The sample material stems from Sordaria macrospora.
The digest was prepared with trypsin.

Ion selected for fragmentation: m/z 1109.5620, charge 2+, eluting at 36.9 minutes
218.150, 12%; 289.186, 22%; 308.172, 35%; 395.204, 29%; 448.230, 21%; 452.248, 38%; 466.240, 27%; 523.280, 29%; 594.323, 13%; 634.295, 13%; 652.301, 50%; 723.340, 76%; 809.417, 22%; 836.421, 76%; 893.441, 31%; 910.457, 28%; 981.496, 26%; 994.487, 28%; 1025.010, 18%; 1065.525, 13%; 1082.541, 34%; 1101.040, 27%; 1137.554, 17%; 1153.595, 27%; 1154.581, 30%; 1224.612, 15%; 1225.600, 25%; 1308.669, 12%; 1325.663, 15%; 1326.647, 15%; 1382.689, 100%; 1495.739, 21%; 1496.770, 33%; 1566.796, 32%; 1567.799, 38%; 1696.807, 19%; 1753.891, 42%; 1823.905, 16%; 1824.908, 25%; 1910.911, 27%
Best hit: IGHSAGEALGTAATATTNAAYAAK
P(correct): 0.99
Also possible: n/a
Calculated mass: 2217.1026 Da
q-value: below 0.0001
Taxon: Sordaria macrospora
Measured neutral mass: 2217.109 Da
Residues the ladder does not order: I1-H3, G6-E7, T17-N18, A23-K24
Peaks accounted for:
218.150  y2
289.186  y3
308.172  b3
395.204  b4
448.230  b5-H2O
452.248  y4
466.240  b5
523.280  y5
594.323  y6
634.295  b7-H2O
652.301  b7
723.340  b8
809.417  y8
836.421  b9
893.441  b10
910.457  y9
981.496  y10
994.487  b11
1065.525  b12
1082.541  y11
1101.040  p-NH3^2
1153.595  y12
1224.612  y13
1308.669  b15
1325.663  y14
1382.689  y15
1566.796  y17
1567.799  y17 13C
1823.905  y20
1824.908  y20 13C
1910.911  y21